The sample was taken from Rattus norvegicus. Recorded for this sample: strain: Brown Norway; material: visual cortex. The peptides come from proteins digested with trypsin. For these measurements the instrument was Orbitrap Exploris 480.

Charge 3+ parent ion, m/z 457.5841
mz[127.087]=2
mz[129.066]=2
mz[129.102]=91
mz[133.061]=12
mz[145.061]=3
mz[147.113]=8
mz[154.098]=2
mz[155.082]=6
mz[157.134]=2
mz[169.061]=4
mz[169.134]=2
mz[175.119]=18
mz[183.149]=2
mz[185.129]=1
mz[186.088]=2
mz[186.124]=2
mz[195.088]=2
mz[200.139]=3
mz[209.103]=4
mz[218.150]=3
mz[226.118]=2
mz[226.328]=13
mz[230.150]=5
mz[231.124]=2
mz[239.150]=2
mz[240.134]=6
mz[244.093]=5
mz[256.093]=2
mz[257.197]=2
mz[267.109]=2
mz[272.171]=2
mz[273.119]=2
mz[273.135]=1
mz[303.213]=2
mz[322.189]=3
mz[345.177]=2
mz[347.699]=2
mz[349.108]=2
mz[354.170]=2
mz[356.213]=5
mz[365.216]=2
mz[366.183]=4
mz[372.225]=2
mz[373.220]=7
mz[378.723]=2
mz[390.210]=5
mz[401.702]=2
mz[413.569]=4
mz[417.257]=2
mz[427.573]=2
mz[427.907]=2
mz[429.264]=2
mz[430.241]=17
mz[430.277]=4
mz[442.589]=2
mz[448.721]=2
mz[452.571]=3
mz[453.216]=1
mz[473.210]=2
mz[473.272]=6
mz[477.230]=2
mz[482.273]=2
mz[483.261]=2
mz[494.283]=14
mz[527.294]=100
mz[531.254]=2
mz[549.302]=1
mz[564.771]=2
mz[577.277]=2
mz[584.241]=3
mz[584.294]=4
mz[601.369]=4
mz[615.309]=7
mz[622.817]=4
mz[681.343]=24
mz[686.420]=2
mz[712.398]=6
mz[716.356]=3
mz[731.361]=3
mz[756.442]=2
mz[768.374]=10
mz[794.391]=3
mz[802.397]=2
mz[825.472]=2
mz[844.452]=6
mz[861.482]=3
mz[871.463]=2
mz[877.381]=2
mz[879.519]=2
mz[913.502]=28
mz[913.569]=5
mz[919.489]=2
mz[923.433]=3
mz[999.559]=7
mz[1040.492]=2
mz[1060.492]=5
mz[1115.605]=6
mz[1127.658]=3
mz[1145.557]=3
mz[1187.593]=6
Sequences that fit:
  DQKKDTKPGPTR (very strong)
PTMs: none | Chemical formula: C57H99N19O20 | Bonds covered: 9 of 11 | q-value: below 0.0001 | From protein: Microtubule-associated protein 1S (Map1s, P0C5W1) | Precursor neutral mass: 1369.730 Da | Stretches of unproven order: D1-Q2, P10-T11
Peak labels:
mz,ion
175.119,y1
244.093,b2
345.177,internal KDT
372.225,internal KKD
373.220,y3
378.723,y7²⁺
430.241,y4
473.272,internal KKDT
482.273,b4-H2O
483.261,b4-NH3
527.294,y5
615.309,b5
716.356,b6
756.442,y7
844.452,b7
871.463,y8
999.559,y9
1127.658,y10